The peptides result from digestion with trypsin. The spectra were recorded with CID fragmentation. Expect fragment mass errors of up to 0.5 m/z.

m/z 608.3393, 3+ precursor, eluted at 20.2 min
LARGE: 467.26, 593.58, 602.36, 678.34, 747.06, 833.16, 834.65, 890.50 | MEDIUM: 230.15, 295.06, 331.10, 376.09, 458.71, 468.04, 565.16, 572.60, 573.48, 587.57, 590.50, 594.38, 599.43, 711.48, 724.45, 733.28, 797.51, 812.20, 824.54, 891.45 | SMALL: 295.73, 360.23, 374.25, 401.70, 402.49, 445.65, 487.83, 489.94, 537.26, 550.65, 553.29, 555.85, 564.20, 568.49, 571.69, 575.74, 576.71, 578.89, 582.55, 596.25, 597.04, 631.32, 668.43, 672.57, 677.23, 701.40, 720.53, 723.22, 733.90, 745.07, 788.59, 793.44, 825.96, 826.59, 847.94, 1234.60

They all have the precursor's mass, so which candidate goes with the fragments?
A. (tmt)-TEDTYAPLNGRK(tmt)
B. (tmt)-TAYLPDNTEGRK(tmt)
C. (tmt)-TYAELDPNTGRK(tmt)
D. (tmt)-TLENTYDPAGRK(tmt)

(tmt)-TAYLPDNTEGRK(tmt), choice B.

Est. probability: 98%
Fragment assignments: {"y1": 376.09, "y3++": 295.06, "y6++": 467.26, "y8++": 573.48, "y10++": 711.48, "y11++": 747.06, "b1": 331.10, "b3": 565.16, "b4": 678.34, "b6": 890.50, "b6++": 445.65, "b8++": 553.29, "b9": 1234.60, "b11++": 724.45, "y4-NH3": 701.40, "a2": 374.25, "a3": 537.26, "y6-NH3++ or y6-H2O++": 458.71, "prec-H2O+++": 602.36, "b6 isotope": 891.45}